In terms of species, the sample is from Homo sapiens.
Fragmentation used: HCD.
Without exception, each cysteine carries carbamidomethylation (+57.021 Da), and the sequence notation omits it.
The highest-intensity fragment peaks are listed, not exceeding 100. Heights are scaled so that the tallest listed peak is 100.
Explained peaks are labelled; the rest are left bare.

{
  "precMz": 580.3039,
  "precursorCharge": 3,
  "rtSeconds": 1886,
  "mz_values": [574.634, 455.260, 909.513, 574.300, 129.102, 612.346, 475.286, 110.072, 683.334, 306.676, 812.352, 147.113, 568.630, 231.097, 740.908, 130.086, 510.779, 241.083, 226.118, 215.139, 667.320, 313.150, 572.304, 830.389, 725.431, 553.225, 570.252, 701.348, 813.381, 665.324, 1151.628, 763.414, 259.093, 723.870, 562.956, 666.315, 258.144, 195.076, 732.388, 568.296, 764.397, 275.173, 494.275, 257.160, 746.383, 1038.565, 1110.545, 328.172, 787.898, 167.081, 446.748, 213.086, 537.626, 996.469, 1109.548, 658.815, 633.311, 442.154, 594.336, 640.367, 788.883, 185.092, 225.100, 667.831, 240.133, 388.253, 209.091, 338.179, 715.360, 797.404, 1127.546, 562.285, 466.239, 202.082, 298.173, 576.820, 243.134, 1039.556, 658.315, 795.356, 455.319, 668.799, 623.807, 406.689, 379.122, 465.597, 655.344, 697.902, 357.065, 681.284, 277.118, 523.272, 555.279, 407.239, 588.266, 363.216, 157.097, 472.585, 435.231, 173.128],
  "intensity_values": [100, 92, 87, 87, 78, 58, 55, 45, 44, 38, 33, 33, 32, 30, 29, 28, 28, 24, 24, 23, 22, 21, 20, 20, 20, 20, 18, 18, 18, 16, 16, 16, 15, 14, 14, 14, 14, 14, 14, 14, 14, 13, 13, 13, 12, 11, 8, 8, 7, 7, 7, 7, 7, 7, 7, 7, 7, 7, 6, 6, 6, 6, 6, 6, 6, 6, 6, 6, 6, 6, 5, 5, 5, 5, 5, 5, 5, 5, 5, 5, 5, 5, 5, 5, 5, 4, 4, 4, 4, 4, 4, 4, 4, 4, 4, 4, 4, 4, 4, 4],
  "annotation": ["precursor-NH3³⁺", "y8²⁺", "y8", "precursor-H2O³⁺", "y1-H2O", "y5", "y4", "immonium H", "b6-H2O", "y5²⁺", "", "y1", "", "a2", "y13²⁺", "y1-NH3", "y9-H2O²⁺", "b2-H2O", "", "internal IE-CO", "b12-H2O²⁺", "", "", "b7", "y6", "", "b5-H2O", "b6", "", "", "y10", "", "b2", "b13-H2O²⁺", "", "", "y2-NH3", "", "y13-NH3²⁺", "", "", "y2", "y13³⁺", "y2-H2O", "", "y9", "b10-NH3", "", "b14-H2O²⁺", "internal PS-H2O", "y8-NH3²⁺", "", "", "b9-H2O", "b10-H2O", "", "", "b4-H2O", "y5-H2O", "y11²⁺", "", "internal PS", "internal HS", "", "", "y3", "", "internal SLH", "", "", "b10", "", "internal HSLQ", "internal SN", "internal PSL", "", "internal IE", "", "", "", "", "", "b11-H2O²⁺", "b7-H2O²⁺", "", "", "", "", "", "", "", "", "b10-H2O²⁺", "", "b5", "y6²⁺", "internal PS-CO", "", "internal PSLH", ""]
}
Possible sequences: {"EESNKIEPSLHSLQK": "99%"}
PTMs: none | Molecular formula: C74H123N21O27 | Error: +0.1 ppm | Share of listed intensity explained: 74% | Cleavages seen: 11 of 14 | Protein: Protein-lysine methyltransferase METTL21C (METTL21C, Q5VZV1) | Protein positions: 43-57 | Neutral mass: 1737.890 Da